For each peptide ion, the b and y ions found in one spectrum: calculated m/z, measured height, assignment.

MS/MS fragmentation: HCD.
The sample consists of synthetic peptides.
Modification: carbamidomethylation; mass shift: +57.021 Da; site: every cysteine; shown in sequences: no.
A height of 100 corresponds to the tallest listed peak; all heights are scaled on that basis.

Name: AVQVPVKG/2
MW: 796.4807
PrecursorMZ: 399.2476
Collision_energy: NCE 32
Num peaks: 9
171.1128 27 b2
200.6314 14 y4(2+)
204.1343 84 y2
299.1714 19 b3
303.2027 11 y3
398.2398 1 b4
400.2554 100 y4
499.3239 18 y5
627.3824 10 y6

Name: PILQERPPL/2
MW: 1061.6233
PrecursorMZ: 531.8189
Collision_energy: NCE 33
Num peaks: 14
211.1441 35 b2
229.1547 3 y2
324.2282 5 b3
326.2074 12 y3
369.2189 1 b6(2+)
426.7505 1 y7(2+)
452.2867 2 b4
482.3085 6 y4
611.3511 17 y5
737.4304 3 b6
739.4097 38 y6
834.4832 1 b7
852.4938 100 y7
965.5778 19 y8

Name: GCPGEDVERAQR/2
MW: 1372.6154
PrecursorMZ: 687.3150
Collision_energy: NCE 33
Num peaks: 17
175.1190 33 y1
218.0594 26 b2
303.1775 3 y2
374.2146 13 y3
379.7170 66 y6(2+)
437.2305 21 y7(2+)
501.1762 3 b5
530.3157 13 y4
578.7889 100 y10(2+)
616.2031 3 b6
658.8042 5 y11(2+)
758.4268 13 y6
844.3141 3 b8
873.4537 3 y7
1071.4524 2 b10
1156.5706 13 y10
1199.5110 15 b11

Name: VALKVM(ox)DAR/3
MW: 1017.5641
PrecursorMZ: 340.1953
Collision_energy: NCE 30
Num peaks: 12
171.1128 9 b2
175.1190 11 y1
246.1561 100 y2
304.1471 2 y5(2+)
361.1830 8 y3
368.1945 45 y6(2+)
412.2918 8 b4
424.7366 15 y7(2+)
460.2551 10 y8(2+)
508.2184 22 y4
607.2868 51 y5
735.3818 21 y6

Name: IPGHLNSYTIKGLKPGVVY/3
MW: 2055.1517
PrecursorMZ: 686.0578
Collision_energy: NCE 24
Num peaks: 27
182.0812 93 y1
211.1441 27 b2
281.1496 33 y2
405.2245 20 b4
480.7975 33 y9(2+)
492.2509 13 b9(2+)
534.2922 40 y5
537.3395 7 y10(2+)
548.7929 7 b10(2+)
612.8404 20 b11(2+)
632.3515 7 b6
641.3511 27 b12(2+)
662.3872 13 y6
697.8932 40 b13(2+)
761.9407 40 b14(2+)
769.9325 20 y14(2+)
826.4745 40 y15(2+)
832.4927 100 y8
882.4468 20 b8
888.5120 53 b17(2+)
895.0040 13 y16(2+)
923.5147 73 y17(2+)
938.0462 53 b18(2+)
960.5877 27 y9
972.0411 40 y18(2+)
983.4945 33 b9
1096.5786 40 b10

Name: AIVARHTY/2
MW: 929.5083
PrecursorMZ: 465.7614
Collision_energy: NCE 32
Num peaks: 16
182.0812 9 y1
185.1284 26 b2
283.1288 8 y2
284.1969 3 b3
324.1666 2 y5(2+)
324.7007 2 b6(2+)
373.7008 12 y6(2+)
375.2245 4 b7(2+)
420.1878 4 y3
430.2429 4 y7(2+)
511.3351 11 b5
576.2889 7 y4
647.3260 44 y5
648.3940 5 b6
746.3944 100 y6
859.4785 4 y7

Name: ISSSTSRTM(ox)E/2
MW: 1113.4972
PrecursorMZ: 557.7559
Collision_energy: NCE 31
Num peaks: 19
148.0604 4 y1
201.1234 53 b2
288.1554 1 b3
295.0958 4 y2
370.6658 2 y6(2+)
375.1874 1 b4
414.1818 2 y7(2+)
457.6978 5 y8(2+)
484.2293 2 b9(2+)
501.2138 4 y9(2+)
552.2446 5 y4
639.2767 25 y5
719.3682 4 b7
740.3243 32 y6
820.4159 2 b8
827.3564 34 y7
914.3884 100 y8
967.4513 2 b9
1001.4204 86 y9

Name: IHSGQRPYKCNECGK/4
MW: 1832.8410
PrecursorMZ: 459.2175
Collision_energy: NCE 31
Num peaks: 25
147.1128 10 y1
204.1343 11 y2
251.1503 43 b2
340.1854 4 b6(2+)
364.1649 25 y3
384.1442 5 y6(2+)
409.8732 3 b10(3+)
448.1917 3 y7(2+)
470.2434 3 b8(2+)
480.5555 3 y11(3+)
493.2075 11 y4
499.5626 4 y12(3+)
528.5733 100 y13(3+)
544.2453 4 b13(3+)
563.2524 5 b14(3+)
574.2596 62 y14(3+)
578.2497 12 y9(2+)
607.2504 15 y5
614.3062 3 b10(2+)
656.3003 4 y10(2+)
720.3295 4 y11(2+)
748.8403 21 y12(2+)
767.2811 15 y6
792.3563 24 y13(2+)
895.3760 4 y7

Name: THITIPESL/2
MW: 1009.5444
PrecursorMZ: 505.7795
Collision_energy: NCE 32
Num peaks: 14
110.0706 6 immonium H
132.1019 76 y1
219.1339 100 y2
239.1139 73 b2
332.1949 7 b6(2+)
348.1765 4 y3
352.1979 66 b3
440.2322 2 b8(2+)
445.2293 39 y4
453.2456 64 b4
566.3297 72 b5
663.3824 4 b6
792.4250 16 b7
879.4570 5 b8

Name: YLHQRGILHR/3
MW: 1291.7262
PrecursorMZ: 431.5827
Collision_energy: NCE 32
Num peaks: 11
175.1190 28 y1
277.1547 2 b2
312.1779 3 y2
376.2379 3 y6(2+)
414.2136 3 b3
425.2619 6 y3
440.2672 27 y7(2+)
491.2851 5 b8(2+)
508.7967 100 y8(2+)
565.3387 33 y9(2+)
595.3674 6 y5

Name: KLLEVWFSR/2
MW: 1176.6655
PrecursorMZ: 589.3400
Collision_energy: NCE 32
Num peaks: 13
175.1190 6 y1
242.1863 9 b2
262.1510 4 y2
355.2704 6 b3
409.2194 8 y3
484.3130 3 b4
583.3813 3 b5
595.2987 29 y4
694.3671 33 y5
769.4607 1 b6
823.4097 48 y6
936.4938 100 y7
1049.5779 46 y8

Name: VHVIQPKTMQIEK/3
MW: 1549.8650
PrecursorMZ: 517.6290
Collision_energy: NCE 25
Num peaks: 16
147.1128 8 y1
237.1346 42 b2
336.2030 10 b3
449.2871 4 b4
487.7706 5 y8(2+)
551.7999 5 y9(2+)
577.3456 9 b5
581.8237 1 b10(2+)
608.3419 19 y10(2+)
638.3657 1 b11(2+)
648.3385 1 y5
657.8762 100 y11(2+)
702.8870 4 b12(2+)
726.4056 6 y12(2+)
749.3862 12 y6
974.5339 12 y8

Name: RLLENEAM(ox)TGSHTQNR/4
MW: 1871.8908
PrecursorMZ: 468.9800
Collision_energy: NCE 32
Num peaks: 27
175.1190 23 y1
256.6632 4 b4(2+)
259.6377 4 y4(2+)
270.1924 33 b2
289.1619 9 y2
313.6847 3 b5(2+)
328.1672 31 y5(2+)
349.8260 4 y9(3+)
371.6832 13 y6(2+)
373.5051 4 y10(3+)
378.2060 7 b6(2+)
383.2765 89 b3
400.1939 47 y7(2+)
417.2205 20 y3
450.7177 86 y8(2+)
512.3191 85 b4
518.2681 57 y4
524.2355 89 y9(2+)
559.7540 35 y10(2+)
624.2753 7 y11(2+)
626.3621 100 b5
655.3270 28 y5
742.3591 13 y6
755.4046 77 b6
799.3806 35 y7
826.4418 15 b7
900.4282 22 y8